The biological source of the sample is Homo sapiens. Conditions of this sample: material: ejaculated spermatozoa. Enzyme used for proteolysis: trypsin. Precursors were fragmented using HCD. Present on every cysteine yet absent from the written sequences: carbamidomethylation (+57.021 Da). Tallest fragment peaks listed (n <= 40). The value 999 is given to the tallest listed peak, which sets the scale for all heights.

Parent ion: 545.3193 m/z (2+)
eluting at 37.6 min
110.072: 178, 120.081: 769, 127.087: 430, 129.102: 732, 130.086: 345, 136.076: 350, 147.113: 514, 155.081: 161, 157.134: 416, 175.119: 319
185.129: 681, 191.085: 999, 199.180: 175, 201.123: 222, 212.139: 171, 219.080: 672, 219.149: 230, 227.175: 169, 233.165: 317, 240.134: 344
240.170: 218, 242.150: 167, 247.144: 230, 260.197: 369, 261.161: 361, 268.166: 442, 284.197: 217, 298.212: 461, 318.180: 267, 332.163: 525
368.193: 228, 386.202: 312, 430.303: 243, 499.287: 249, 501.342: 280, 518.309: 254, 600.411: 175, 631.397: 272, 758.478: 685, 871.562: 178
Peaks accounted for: a2 at 191.085 | y1-H2O at 129.102 | y8 at 758.478 | b2 at 219.080 | b3 at 332.163 | y1 at 147.113 | b3-CH4SO at 268.166 | y2 at 260.197 | y1-NH3 at 130.086 | y5 at 501.342 | y4 at 430.303 | internal GIL at 284.197 | y9 at 871.562 | y6 at 600.411 | internal AVA at 242.150 | b2-CH4SO at 155.081
Matches:
1. M[+15.9949]AISAVAGILK	0.99
Elemental formula: C48H88N12O14S
Backbone bonds with an ion: 7 of 10
Organism: Homo sapiens